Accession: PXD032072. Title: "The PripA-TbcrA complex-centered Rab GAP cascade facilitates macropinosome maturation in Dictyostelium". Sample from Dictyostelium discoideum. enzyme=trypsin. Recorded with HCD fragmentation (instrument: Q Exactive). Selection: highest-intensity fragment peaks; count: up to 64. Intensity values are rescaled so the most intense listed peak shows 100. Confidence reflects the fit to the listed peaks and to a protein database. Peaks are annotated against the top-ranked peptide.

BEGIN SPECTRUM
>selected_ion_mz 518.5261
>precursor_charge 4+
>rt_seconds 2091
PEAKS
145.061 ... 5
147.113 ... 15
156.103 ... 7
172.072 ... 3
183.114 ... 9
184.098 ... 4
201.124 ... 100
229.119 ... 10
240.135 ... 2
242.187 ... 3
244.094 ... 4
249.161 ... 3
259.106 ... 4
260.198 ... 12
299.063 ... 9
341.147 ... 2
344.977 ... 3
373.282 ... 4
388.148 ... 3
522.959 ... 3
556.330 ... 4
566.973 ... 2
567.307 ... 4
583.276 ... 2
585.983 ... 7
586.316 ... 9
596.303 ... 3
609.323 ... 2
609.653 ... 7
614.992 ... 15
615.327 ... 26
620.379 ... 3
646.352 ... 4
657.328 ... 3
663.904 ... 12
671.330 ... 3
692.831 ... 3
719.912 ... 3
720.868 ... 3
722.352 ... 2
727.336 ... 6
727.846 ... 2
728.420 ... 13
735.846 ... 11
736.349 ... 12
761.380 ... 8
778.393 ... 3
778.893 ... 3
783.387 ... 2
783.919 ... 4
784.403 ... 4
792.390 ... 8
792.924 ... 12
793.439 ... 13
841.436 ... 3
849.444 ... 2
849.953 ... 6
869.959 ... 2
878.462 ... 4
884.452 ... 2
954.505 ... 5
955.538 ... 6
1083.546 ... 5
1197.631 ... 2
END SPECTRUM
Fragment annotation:
* 145.061 = SG internal
* 147.113 = y1
* 172.072 = GN internal
* 201.124 = a2
* 229.119 = b2
* 242.187 = y2-H2O
* 244.094 = NE internal
* 259.106 = SGN internal
* 260.198 = y2
* 341.147 = PEN internal
* 373.282 = y3
* 388.148 = SGNE internal
* 556.330 = y9²⁺
* 566.973 = y14³⁺
* 567.307 = y14³⁺+i
* 583.276 = PENLE internal
* 585.983 = y15³⁺
* 586.316 = y15³⁺+i
* 614.992 = y16³⁺
* 615.327 = y16³⁺+i
* 620.379 = y10²⁺
* 663.904 = y11²⁺
* 719.912 = y12-NH3²⁺
* 728.420 = y12²⁺
* 783.919 = y13-H2O²⁺
* 792.924 = y13²⁺
* 841.436 = y14-NH3²⁺
* 849.953 = y14²⁺
* 869.959 = y15-NH3²⁺
* 878.462 = y15²⁺
* 955.538 = y8
Match: DLSGNEESKRPENLEILK, 99%
Modifications: none; Molecular formula: C87H147N25O33; Calculated mass: 2070.0593 Da; Precursor error: +7.7 ppm; Bonds covered: 12 of 17; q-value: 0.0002; Species: Dictyostelium discoideum